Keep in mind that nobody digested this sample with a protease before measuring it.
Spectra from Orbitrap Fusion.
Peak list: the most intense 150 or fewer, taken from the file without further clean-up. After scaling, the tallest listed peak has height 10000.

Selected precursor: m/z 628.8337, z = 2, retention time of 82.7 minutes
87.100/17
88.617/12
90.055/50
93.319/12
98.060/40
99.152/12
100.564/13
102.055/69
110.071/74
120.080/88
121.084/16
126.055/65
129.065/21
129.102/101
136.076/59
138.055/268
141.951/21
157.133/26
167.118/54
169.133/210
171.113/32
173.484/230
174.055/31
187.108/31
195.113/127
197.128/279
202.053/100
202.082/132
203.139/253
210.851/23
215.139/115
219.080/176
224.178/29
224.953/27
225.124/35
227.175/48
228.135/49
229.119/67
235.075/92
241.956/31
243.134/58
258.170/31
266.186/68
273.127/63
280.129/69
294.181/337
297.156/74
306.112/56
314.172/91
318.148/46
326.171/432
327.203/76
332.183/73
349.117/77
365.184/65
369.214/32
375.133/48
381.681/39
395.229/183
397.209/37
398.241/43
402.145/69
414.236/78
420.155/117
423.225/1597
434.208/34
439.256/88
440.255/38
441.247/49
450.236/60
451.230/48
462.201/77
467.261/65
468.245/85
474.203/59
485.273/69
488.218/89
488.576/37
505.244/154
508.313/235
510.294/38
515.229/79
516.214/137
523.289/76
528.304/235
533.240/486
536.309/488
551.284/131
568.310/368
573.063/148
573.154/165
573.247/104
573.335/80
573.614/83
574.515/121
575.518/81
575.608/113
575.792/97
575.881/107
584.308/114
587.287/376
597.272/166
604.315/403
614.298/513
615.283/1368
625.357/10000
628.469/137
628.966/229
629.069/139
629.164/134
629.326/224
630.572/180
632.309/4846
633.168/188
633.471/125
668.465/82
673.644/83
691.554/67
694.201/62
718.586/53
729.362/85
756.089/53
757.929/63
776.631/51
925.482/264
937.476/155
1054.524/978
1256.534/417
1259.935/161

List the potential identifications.
AM[Oxidation]SNLVPPVELA
Confidence: very strong, 99%

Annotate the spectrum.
{"90.055": "y1", "102.055": "Imm-E", "167.118": "internal-PP-CO", "169.133": "internal-VP-CO", "195.113": "internal-PP", "197.128": "internal-VP", "202.082": "internal-SN", "203.139": "y2", "215.139": "internal-EL-CO", "219.080": "b2", "225.124": "internal-EL-H2O", "228.135": "internal-NL", "229.119": "internal-VE", "235.075": "internal-M[Oxidation]S", "243.134": "internal-EL", "294.181": "internal-VPP", "306.112": "b3", "314.172": "y3-H2O", "326.171": "internal-PVE", "327.203": "internal-NLV", "332.183": "y3", "349.117": "internal-M[Oxidation]SN", "402.145": "b4-H2O", "414.236": "internal-SNLV", "420.155": "b4", "423.225": "internal-PPVE", "439.256": "internal-PVEL", "440.255": "internal-PVEL iso1", "462.201": "internal-M[Oxidation]SNL", "505.244": "a5", "510.294": "y5-H2O", "515.229": "b5-H2O", "516.214": "b5-NH3", "528.304": "y5", "533.240": "b5", "536.309": "internal-PPVEL", "568.310": "b6-CH4SO", "604.315": "a6", "614.298": "b6-H2O", "615.283": "b6-NH3", "625.357": "y6", "632.309": "b6", "729.362": "b7", "925.482": "b9", "1054.524": "b10"}

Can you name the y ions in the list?
y1, y2, y3, y5 and y6.

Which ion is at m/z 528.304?
The m/z 528.304 peak is y5, meaning the last 5 residues (PVELA), charge 1+.

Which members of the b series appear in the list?
b2, b3, b4, b5, b6, b7, b9 and b10.